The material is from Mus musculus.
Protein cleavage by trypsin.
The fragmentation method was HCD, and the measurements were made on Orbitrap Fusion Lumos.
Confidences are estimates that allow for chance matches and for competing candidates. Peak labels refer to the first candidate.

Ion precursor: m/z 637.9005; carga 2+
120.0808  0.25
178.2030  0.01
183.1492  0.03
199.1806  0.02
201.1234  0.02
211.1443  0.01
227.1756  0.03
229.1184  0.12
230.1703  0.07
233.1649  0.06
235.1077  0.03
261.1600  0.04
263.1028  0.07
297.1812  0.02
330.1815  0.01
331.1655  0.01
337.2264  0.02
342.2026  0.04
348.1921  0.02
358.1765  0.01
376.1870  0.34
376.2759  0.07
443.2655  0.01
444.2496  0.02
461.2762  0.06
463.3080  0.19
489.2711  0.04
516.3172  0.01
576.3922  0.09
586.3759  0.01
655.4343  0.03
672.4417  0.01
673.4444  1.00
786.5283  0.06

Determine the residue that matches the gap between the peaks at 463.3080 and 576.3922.
The interval measures 113.0842 and matches leucine or isoleucine (L/I), residue mass 113.0841.

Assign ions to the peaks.
376.2759 y1 +K[+229.1629], 463.3080 y2 +S, 576.3922 y3 +L, 673.4444 y4 +P, 337.2264 y4++, 786.5283 y5 +I, 229.1184 b2 +LD, 376.1870 b3 +F, 489.2711 b4 +L, 655.4343 y4-H2O, 358.1765 b3-H2O, 201.1234 a2, 348.1921 a3, 461.2762 a4, 183.1492 int. IP-CO, 199.1806 int. LI-CO, 211.1443 int. IP, 227.1756 int. LI, 233.1649 int. FL-CO, 235.1077 int. DF-CO, 261.1600 int. FL, 263.1028 int. DF, 120.0808 imm F, 230.1703 cleaved tag

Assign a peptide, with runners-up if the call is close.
{"LDFLIPLSK[+229.1629]": "99%"}

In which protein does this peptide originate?
Glutamate--cysteine ligase catalytic subunit (Gclc, P97494), residues 457 to 465.